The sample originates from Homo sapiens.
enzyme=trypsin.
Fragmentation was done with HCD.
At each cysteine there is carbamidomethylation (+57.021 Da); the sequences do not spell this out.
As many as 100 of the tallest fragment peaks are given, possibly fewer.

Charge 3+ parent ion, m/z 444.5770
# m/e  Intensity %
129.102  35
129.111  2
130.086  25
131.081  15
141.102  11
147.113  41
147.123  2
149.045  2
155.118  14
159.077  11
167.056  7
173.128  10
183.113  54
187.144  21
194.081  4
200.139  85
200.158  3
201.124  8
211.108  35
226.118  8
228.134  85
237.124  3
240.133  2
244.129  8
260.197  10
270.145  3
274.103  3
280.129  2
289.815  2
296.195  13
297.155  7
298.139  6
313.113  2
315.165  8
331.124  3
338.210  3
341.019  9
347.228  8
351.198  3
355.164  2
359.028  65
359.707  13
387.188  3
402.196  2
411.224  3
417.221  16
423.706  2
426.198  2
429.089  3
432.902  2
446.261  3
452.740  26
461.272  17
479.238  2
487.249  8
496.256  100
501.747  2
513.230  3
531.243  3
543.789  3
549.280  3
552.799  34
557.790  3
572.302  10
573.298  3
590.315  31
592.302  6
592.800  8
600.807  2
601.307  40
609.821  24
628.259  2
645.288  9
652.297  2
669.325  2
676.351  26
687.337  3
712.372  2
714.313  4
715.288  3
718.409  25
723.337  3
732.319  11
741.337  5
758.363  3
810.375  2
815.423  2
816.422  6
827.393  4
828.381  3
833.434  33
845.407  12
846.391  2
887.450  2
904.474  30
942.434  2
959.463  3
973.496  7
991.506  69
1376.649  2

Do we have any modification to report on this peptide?
No, there is none to report.

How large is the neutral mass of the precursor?
Mass (neutral) 1330.709 Da, computed as (m/z − 1.00728) × 3.

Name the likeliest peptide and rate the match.
LNISADKENSIK
Estimated probability: 99%
Runners-up: none

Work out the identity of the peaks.
129.10 y1-H2O, 130.09 y1-NH3, 131.08 int. SA-CO, 147.11 y1, 159.08 int. SA, 173.13 int. IS-CO, 183.11 int. IS-H2O, 200.14 a2, 201.12 int. IS, 211.11 b2-NH3, 228.13 b2, 244.13 int. DK, 260.20 y2, 274.10 int. SAD, 297.16 int. NIS-H2O, 313.11 int. ENS-H2O, 315.17 int. NIS, 331.12 int. ENS, 347.23 y3, 351.20 y6-NH3^2, 359.71 y6^2, 387.19 int. ISAD, 402.20 int. SADK, 411.22 b4-NH3, 417.22 y7^2, 452.74 y8^2, 461.27 y4, 487.25 y9-H2O^2, 496.26 y9^2, 543.79 y10-H2O^2, 552.80 y10^2, 572.30 y5-H2O, 590.32 y5, 601.31 y11-NH3^2, 609.82 y11^2, 718.41 y6, 815.42 y7-H2O, 833.43 y7, 887.45 y8-NH3, 904.47 y8, 973.50 y9-H2O, 991.51 y9

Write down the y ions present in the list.
y1, y2, y3, y4, y5, y6, y7, y8, y9, y10 and y11.